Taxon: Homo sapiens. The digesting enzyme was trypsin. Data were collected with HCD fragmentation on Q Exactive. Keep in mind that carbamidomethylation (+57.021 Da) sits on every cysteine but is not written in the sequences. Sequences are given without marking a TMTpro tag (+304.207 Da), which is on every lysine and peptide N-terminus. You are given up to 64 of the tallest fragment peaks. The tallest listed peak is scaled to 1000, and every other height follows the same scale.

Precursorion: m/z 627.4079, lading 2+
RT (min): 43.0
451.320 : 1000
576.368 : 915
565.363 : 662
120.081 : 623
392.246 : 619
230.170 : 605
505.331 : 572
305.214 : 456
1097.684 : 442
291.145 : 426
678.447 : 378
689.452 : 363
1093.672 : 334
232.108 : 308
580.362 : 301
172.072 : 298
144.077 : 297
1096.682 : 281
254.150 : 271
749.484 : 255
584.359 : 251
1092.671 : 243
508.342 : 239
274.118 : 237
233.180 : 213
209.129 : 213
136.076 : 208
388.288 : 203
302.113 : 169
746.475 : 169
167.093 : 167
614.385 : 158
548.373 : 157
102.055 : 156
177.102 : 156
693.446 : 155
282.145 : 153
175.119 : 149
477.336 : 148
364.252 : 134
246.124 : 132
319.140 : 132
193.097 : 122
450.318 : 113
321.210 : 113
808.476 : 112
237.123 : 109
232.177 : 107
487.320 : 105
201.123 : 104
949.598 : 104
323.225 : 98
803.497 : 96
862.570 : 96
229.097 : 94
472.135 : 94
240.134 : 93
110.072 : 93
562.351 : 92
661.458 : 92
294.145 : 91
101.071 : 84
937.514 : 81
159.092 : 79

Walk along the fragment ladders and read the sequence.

Precursor m/z 627.4079, charge 2+, neutral mass 1252.801 Da.

y series, C-terminal end first, starting from the mass of water plus a proton (19.018):
y1 451.320: +432.302 = K(+304.21)
y2 508.342: +57.022 = G
y3 565.363: +57.021 = G
y4 678.447: +113.084 = L/I
y5 749.484: +71.037 = A
y6 862.570: +113.086 = L/I
How far from the last y ion to MH+? 391.24 = S with the terminal +304.21

b series, N-terminal end first, starting from the mass of a proton (1.007):
b1 392.246: +391.239 = S with the terminal +304.21
b2 505.331: +113.085 = L/I
b3 576.368: +71.037 = A
b4 689.452: +113.084 = L/I
b5 746.475: +57.023 = G
b6 803.497: +57.022 = G
Last b ion to whole peptide (MH+, less water): 432.30 = K(+304.21)

The peptide matched here is SLALGGK; its mass is calculated as 1252.800 Da. The steps do not tell L from I, so the letters chosen there are not shown by the ladders.

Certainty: 99%
Identified fragments: y1 at 451.320; b3 at 576.368; y3 at 565.363; b1 at 392.246; b2 at 505.331; tag ion at 305.214; y4 at 678.447; b4 at 689.452; y5 at 749.484; y2 at 508.342; b5 at 746.475; a3 at 548.373; a2 at 477.336; a1 at 364.252; b2-18 at 487.320; b6 at 803.497; y6 at 862.570; a4 at 661.458